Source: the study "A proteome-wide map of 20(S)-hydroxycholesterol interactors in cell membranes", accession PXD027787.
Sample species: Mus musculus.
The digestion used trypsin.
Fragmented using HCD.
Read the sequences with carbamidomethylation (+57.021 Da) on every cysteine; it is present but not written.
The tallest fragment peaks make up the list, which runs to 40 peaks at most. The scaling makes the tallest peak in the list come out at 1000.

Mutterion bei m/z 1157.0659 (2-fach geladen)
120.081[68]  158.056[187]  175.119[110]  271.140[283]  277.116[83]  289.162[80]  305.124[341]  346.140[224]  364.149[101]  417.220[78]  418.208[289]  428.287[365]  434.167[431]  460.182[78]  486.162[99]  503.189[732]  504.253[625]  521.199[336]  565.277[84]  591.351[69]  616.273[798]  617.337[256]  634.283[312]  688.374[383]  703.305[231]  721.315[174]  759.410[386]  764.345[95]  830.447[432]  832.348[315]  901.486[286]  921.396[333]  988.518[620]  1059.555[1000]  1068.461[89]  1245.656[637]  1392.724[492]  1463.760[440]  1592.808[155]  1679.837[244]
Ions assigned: {"y1 +R": 175.119, "y2 +N": 289.162, "y3 +Q": 417.220, "y4 +S": 504.253, "y5 +L": 617.337, "y6 +A": 688.374, "y7 +A": 759.410, "y8 +A": 830.447, "y9 +A": 901.486, "y10 +S": 988.518, "y11 +A": 1059.555, "y13 +SV": 1245.656, "y14 +F": 1392.724, "y15 +A": 1463.760, "y16 +E": 1592.808, "y17 +S": 1679.837, "b1 +[Carbamyl]-N": 158.056, "b2 +F": 305.124, "b3 +E": 434.167, "b4 +S": 521.199, "b5 +L": 634.283, "b6 +S": 721.315, "b8 +EA": 921.396, "b9 +F": 1068.461, "b4-H2O": 503.189, "b5-H2O": 616.273, "b6-H2O": 703.305, "b7-H2O": 832.348, "int. FE": 277.116, "int. FES-H2O": 346.140, "int. FES": 364.149, "F immonium": 120.081}
What it could be:
1. [Carbamyl]-NFESLSEAFSVASAAAALSQNR (0.90)
Calculated monoisotopic mass: 2312.1033 Da | Backbone bonds with an ion: 20 of 21 | Source protein: Dolichyl-diphosphooligosaccharide--protein glycosyltransferase subunit 2 (Rpn2, Q9DBG6) | Residues: 245-266 | Taxon: Mus musculus | Order not fixed by the main ion series: S10-V11